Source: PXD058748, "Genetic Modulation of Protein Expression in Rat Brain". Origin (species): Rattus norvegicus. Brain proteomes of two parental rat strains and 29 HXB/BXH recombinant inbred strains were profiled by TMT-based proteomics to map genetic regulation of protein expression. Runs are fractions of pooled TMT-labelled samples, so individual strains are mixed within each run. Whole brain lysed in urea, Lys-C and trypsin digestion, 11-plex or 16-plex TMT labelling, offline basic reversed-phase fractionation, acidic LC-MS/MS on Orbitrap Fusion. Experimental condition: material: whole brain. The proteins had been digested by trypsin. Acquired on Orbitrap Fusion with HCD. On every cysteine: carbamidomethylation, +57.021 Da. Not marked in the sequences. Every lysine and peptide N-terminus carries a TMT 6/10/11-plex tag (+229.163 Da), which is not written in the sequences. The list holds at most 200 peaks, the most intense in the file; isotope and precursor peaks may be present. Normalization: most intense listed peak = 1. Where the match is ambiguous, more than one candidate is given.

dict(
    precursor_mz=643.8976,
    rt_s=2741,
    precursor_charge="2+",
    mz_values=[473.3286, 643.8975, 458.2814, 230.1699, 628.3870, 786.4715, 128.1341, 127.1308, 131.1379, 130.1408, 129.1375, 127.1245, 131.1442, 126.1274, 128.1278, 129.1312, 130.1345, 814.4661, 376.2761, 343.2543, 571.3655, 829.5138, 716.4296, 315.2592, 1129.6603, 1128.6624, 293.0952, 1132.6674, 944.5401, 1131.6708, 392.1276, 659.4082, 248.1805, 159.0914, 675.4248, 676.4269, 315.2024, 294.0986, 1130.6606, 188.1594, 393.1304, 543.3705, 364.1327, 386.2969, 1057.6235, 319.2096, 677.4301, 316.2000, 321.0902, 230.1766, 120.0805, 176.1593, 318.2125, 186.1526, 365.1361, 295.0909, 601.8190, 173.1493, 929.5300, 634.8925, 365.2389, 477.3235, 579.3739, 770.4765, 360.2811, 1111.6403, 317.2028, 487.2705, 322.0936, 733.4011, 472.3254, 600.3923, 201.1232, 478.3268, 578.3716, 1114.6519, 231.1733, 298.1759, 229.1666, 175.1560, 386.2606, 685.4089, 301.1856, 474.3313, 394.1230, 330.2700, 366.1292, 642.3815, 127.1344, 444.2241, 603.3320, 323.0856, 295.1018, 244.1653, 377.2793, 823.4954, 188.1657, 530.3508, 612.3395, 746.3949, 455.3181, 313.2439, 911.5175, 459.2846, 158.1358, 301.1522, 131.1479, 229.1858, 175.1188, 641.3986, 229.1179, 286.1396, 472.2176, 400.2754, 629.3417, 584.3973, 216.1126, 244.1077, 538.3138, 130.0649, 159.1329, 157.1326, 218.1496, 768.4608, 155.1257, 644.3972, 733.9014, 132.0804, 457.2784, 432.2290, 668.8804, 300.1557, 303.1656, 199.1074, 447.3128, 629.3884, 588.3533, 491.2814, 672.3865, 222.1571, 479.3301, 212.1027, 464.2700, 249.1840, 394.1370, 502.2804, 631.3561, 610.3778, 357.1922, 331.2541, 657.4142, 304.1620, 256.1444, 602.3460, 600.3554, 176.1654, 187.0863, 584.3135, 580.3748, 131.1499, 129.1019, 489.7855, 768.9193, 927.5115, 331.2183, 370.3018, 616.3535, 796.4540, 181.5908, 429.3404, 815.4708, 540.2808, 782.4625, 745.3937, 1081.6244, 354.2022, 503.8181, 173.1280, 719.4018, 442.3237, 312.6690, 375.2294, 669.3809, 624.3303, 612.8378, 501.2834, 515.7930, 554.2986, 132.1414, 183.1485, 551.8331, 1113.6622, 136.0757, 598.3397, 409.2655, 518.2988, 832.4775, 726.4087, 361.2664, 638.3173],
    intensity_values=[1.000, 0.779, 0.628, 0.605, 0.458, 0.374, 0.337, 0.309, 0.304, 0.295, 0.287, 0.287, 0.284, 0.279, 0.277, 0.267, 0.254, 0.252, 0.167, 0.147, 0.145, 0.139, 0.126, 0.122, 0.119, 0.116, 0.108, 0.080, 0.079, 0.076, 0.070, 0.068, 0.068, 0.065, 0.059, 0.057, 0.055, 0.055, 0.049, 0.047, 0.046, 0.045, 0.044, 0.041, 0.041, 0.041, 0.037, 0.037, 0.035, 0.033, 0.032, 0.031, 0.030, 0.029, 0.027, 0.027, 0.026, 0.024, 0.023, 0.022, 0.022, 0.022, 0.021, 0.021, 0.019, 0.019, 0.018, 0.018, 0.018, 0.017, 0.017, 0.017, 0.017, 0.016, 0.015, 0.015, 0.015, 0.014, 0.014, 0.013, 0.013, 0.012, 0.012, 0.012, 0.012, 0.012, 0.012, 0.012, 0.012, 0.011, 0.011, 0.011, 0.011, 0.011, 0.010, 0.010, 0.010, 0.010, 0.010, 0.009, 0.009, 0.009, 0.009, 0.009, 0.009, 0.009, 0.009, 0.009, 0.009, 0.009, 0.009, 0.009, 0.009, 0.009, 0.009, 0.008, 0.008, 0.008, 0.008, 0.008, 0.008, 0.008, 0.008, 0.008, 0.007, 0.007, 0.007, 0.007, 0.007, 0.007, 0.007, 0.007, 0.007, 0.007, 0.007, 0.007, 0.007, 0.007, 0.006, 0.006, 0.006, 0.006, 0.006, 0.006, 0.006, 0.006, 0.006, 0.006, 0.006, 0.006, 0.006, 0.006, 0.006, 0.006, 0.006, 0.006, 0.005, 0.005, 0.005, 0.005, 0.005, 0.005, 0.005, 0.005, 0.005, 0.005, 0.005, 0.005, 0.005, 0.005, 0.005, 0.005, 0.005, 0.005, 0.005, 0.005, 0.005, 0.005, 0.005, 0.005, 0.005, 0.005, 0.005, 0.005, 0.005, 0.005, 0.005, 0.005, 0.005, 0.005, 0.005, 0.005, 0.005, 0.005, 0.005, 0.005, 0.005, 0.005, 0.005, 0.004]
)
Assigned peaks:
376.2761 y1
473.3286 y2
659.4082 y3
716.4296 y4
829.5138 y5
944.5401 y6
343.2543 b1
458.2814 b2
571.3655 b3
628.3870 b4
814.4661 b5
911.5175 b6
455.3181 y2-H2O
641.3986 y3-H2O
927.5115 y6-NH3
610.3778 b4-H2O
796.4540 b5-H2O
315.2592 a1
543.3705 a3
600.3923 a4
786.4715 a5
634.8925 prec-H2O²⁺
643.8975 prec²⁺
201.1232 DL-CO internal
216.1126 GW-CO internal
229.1179 DL internal
244.1077 GW internal
286.1396 DLG internal
357.1922 LGW internal
472.2176 DLGW internal
159.0914 imm. W
230.1699 intact tag
126.1274 tag reporter
127.1245 tag reporter
127.1308 tag reporter
127.1344 tag reporter
128.1278 tag reporter
128.1341 tag reporter
129.1312 tag reporter
129.1375 tag reporter
130.1345 tag reporter
130.1408 tag reporter
131.1379 tag reporter
131.1442 tag reporter
131.1479 tag reporter
131.1499 tag reporter
231.1733 intact tag iso1
377.2793 y1 iso1
459.2846 b2 iso1
474.3313 y2 iso1
629.3884 b4 iso1
644.3972 prec²⁺ iso1
815.4708 b5 iso1
Sequence: LDLGWPK (99%)
Precursor mass error: +0.5 ppm
Explained intensity: 77%
Bonds covered: 6 of 6
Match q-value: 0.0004
Organism: Rattus norvegicus
Precursor neutral mass: 1285.781 Da